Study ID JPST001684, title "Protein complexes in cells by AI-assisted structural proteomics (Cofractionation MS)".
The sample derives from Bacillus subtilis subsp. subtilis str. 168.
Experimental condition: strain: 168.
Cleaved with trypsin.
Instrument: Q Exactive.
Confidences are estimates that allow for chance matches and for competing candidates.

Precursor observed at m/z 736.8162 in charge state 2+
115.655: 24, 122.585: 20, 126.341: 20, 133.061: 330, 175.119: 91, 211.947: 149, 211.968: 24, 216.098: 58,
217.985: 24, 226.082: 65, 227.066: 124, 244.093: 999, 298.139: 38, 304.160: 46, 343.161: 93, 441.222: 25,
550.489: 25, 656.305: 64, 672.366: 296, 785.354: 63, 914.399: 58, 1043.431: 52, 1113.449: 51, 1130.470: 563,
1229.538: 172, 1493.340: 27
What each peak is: 175.119 y1, 216.098 a2, 226.082 b2-H2O, 227.066 b2-NH3, 244.093 b2, 304.160 y2, 343.161 b3, 441.222 y3, 656.305 y5, 785.354 y6, 914.399 y7, 1043.431 y8, 1113.449 y9-NH3, 1130.470 y9, 1229.538 y10
Putative peptide: DQVSEEETNHER - secure, 99%
Modified residues: none; Molecular formula: C57H89N19O27; Error: +0.2 ppm; Explained intensity: 72%; Protein's organism: Bacillus subtilis; Neutral mass: 1471.618 Da